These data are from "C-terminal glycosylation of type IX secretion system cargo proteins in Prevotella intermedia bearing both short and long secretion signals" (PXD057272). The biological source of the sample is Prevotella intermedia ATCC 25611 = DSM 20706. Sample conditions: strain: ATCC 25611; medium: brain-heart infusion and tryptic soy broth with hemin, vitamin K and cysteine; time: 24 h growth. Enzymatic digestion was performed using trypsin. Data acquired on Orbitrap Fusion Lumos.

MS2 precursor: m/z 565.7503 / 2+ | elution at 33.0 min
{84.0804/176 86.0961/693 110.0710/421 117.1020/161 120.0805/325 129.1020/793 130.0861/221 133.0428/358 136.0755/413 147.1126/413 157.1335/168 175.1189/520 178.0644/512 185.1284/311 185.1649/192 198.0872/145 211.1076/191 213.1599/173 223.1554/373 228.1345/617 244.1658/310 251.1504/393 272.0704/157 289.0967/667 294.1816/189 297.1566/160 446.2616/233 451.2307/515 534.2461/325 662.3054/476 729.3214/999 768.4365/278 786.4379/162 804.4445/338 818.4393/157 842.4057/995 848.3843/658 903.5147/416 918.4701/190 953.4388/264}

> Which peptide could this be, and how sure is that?
#1 C[+57.0215]QIYDFER, 99%

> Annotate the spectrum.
[(175.1189, "y1"), (451.2307, "y3"), (729.3214, "y5"), (842.4057, "y6"), (289.0967, "b2"), (953.4388, "y7-17"), (272.0704, "b2-17"), (133.0428, "a1"), (86.0961, "immonium L/I"), (120.0805, "immonium F"), (136.0755, "immonium Y")]